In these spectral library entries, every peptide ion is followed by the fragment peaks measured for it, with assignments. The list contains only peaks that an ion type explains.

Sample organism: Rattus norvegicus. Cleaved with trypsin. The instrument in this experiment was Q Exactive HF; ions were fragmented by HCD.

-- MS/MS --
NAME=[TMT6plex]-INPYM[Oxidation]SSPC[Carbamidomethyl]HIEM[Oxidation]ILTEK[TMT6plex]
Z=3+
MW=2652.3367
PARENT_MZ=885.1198
m/z rel_int label
110.0718 69 Imm-H
136.0761 27 Imm-Y
230.1706 90 cleaved tag
315.2606 24 a1
343.2546 54 b1
376.2760 96 y1
457.2978 37 b2
505.3209 34 y2
606.3673 66 y3
716.8326 44 b10^2
719.4542 64 y4
773.3717 18 b11^2
773.8759 19 b11^2 13C
832.5378 27 y5
837.9001 25 b12^2
863.7910 100 precursor-CH4SO^3
879.4439 45 precursor-NH3^3
911.4083 21 b13^2
974.5207 17 b7-CH4SO
979.5715 15 y6
1038.5206 25 b7
1044.6191 44 y7-CH4SO
1108.6167 31 y7
Posterior probability: 99%

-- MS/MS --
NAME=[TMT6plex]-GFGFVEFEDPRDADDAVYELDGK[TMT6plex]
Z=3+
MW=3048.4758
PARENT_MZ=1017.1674
m/z rel_int label
230.1704 6 cleaved tag
254.1611 1 int PR
287.1918 1 b1
369.1868 1 int DPR
376.2764 2 y1
433.2982 20 y2
491.2809 1 b3
548.3270 3 y3
555.2525 6 int PRDAD
638.3529 3 b4
661.4079 3 y4
670.2804 9 int PRDADD
737.4220 4 b5
790.4510 2 y5
813.3921 1 b12^2
840.3920 1 b13-NH3^2
866.4633 5 b6
887.9443 2 y14-H2O^2
888.4457 3 y14-NH3^2
896.9509 100 y14^2
906.4268 3 b14^2
953.5179 3 y6
963.9424 5 b15^2
1013.5325 2 b7
1123.6198 8 y8
1142.5735 3 b8
1238.6478 5 y9
1257.6010 59 b9
1309.1107 4 b21^2
1539.7426 1 y12
Posterior probability: 99%

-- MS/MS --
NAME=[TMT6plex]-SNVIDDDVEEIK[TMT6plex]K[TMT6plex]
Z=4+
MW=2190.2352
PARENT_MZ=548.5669
m/z rel_int label
102.0555 12 Imm-E
230.1705 55 cleaved tag
367.2720 10 y2^2
376.2760 100 y1
423.8142 13 y3^2
431.2447 19 b2
488.3341 23 y4^2
502.3230 12 a3
530.3141 49 b3
552.8557 47 y5^2
602.3922 11 y6^2
643.4029 11 b4
659.9058 9 y7^2
717.4253 10 y8^2
774.9301 23 y9^2
988.4784 19 b7
Posterior probability: 99%

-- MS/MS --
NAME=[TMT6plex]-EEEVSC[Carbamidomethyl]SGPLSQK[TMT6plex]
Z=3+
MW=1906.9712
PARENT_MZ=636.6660
m/z rel_int label
133.0436 16 Imm-C(cam)
230.1707 62 cleaved tag
376.2761 73 y1
401.2562 23 y5^2
487.3105 8 y2-NH3
504.3352 42 y2
591.3677 100 y3
617.2988 43 b3
704.4526 18 y4
716.3665 43 b4
785.3911 14 b5-H2O
801.5049 24 y5
803.3962 24 b5
858.5298 10 y6
945.5623 8 y7
1050.4633 9 b7
1089.4734 10 b8-H2O
1107.4825 41 b8
Posterior probability: 99%